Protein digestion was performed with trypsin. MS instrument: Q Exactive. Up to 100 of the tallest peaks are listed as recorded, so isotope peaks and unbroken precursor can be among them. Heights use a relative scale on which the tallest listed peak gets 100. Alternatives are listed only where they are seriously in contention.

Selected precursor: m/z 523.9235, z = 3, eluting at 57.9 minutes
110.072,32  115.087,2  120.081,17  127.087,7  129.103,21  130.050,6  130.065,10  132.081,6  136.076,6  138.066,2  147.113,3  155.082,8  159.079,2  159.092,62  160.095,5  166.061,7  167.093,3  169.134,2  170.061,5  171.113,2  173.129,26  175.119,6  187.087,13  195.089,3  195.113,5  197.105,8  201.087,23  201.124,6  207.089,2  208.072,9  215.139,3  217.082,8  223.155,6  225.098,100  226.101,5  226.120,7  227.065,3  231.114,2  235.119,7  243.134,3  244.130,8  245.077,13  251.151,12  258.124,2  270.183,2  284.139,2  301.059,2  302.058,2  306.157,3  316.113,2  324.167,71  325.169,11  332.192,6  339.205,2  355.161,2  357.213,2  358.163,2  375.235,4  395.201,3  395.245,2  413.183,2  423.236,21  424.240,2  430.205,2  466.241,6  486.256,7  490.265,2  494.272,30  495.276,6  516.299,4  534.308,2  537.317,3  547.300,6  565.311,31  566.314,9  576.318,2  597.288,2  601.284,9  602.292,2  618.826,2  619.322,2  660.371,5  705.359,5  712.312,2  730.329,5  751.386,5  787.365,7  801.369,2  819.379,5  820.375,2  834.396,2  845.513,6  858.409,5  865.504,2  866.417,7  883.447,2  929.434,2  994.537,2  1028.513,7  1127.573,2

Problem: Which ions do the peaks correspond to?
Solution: 819.379 y7+, 225.098 b2+ +SH, 324.167 b3+ +V, 423.236 b4+ +V, 494.272 b5+ +A, 565.311 b6+ +A, 751.386 b7+ +W, 866.417 b8+ +D, 618.826 b11++ +KLE, 201.087 y2-H2O+, 316.113 y3-H2O+, 801.369 y7-H2O+, 207.089 b2-H2O+, 306.157 b3-H2O+, 547.300 b6-H2O+, 197.105 a2+, 537.317 a6+, 171.113 internal VA, 215.139 internal LE-CO, 217.082 internal ED-CO, 227.065 internal ED-H2O, 243.134 internal LE, 244.130 internal DK, 245.077 internal ED, 258.124 internal AW, 270.183 internal VVA, 357.213 internal DKL, 358.163 internal LED, 486.256 internal DKLE, 110.072 imm H, 159.092 imm W, 160.095 imm W iso1, 226.101 b2+ iso1, 325.169 b3+ iso1, 424.240 b4+ iso1, 495.276 b5+ iso1, 566.314 b6+ iso1, 820.375 y7+ iso1

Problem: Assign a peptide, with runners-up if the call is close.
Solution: SHVVAAWDKLEDEA
How sure: 0.99